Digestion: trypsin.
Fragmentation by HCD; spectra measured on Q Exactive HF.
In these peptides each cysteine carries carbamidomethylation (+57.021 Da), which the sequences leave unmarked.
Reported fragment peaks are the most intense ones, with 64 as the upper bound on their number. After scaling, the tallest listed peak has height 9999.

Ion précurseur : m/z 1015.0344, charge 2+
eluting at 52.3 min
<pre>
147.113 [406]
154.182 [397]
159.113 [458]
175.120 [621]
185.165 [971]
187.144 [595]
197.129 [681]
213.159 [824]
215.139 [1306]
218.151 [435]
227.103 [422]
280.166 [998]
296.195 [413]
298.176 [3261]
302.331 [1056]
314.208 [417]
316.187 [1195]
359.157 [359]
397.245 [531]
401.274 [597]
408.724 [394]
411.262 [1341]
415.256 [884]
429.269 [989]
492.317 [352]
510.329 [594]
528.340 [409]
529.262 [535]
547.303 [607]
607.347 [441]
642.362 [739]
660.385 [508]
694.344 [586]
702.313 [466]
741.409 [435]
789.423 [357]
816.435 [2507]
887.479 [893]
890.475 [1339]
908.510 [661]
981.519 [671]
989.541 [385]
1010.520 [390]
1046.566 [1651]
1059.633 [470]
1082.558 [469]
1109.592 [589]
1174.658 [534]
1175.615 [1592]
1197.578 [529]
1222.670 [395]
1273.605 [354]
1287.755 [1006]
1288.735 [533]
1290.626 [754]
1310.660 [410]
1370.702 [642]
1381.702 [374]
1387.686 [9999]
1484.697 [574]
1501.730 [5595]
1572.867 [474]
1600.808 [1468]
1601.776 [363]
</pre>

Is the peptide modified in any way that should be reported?
No.

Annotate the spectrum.
175.120 -> y1; 547.303 -> y5; 660.385 -> y6; 789.423 -> y7; 890.475 -> y8; 989.541 -> y9; 1046.566 -> y10; 1175.615 -> y11; 1290.626 -> y12; 1387.686 -> y13; 694.344 -> y13++; 1501.730 -> y14; 1600.808 -> y15; 215.139 -> b2; 316.187 -> b3; 429.269 -> b4; 528.340 -> b5; 1273.605 -> y12-NH3; 1484.697 -> y14-NH3; 197.129 -> b2-H2O; 298.176 -> b3-H2O; 411.262 -> b4-H2O; 510.329 -> b5-H2O; 187.144 -> a2; 401.274 -> a4; 185.165 -> internal LV-CO; 213.159 -> internal LV; 296.195 -> internal TLV-H2O; 314.208 -> internal TLV; 415.256 -> internal TTLV

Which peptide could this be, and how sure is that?
LTTLVNPDEGVTELMVAAR (prob. 99%)

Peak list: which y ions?
y1, y5, y6, y7, y8, y9, y10, y11, y12, y13, y14 and y15.

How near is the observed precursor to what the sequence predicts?
Error -0.9 ppm vs. calculated m/z 1015.0353.